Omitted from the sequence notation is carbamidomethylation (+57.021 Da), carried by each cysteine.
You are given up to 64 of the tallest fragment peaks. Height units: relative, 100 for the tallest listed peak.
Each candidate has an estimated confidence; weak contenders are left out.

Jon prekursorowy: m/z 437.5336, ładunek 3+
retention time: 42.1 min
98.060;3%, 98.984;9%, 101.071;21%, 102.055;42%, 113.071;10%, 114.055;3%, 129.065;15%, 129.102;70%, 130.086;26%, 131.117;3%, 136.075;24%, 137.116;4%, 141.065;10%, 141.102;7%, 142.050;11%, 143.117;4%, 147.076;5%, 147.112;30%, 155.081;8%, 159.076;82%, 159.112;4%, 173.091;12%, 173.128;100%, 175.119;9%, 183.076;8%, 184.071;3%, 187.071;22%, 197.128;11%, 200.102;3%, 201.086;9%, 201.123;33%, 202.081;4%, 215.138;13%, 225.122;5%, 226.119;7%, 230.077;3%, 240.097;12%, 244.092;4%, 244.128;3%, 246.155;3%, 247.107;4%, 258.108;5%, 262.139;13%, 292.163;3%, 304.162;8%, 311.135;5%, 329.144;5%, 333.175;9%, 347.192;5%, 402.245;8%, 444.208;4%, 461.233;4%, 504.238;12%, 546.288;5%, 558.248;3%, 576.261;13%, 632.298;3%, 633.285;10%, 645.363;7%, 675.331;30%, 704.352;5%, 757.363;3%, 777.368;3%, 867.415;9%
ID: N(deam)AEQYKDQADK
Chance of being right: 0.98
Mods: deamidation on N1
Molecular formula: C54H83N15O23
Monoisotopic mass: 1309.5786 Da
Error: +0.3 ppm
Share of listed intensity explained: 47%
Bond coverage: 8 of 10
Protein: Myosin-9 (MYH9, P35579)
Species: Homo sapiens
Observed mass: 1309.579 Da
Order not fixed by the main ion series: N1-A2, E3-Q4
Assigned peaks:
98.060;3% ?, 98.984;9% ?, 101.071;21% immonium Q, 102.055;42% immonium E, 113.071;10% ?, 114.055;3% ?, 129.065;15% ?, 129.102;70% y1-H2O, 130.086;26% y1-NH3, 131.117;3% ?, 136.075;24% immonium Y, 137.116;4% ?, 141.065;10% ?, 141.102;7% ?, 142.050;11% ?, 143.117;4% ?, 147.076;5% ?, 147.112;30% y1, 155.081;8% ?, 159.076;82% a2, 159.112;4% ?, 173.091;12% ?, 173.128;100% ?, 175.119;9% ?, 183.076;8% ?, 184.071;3% ?, 187.071;22% b2, 197.128;11% ?, 200.102;3% ?, 201.086;9% ?, 201.123;33% ?, 202.081;4% ?, 215.138;13% ?, 225.122;5% ?, 226.119;7% ?, 230.077;3% ?, 240.097;12% ?, 244.092;4% ?, 244.128;3% y2-H2O, 246.155;3% ?, 247.107;4% ?, 258.108;5% ?, 262.139;13% y2, 292.163;3% ?, 304.162;8% ?, 311.135;5% int AEQ-H2O, 329.144;5% int AEQ, 333.175;9% y3, 347.192;5% ?, 402.245;8% ?, 444.208;4% y4-NH3, 461.233;4% y4, 504.238;12% ?, 546.288;5% ?, 558.248;3% y5-H2O, 576.261;13% y5, 632.298;3% ?, 633.285;10% ?, 645.363;7% ?, 675.331;30% ?, 704.352;5% y6, 757.363;3% ?, 777.368;3% ?, 867.415;9% y7

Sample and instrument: The sample originates from Homo sapiens. The sample: material: eutopic endometrial stromal cells; clinical group: control (no endometriosis); method: SILAC spike-in standard, Q Exactive LC-MS/MS. Digestion enzyme: trypsin. MS2 fragmentation method: HCD.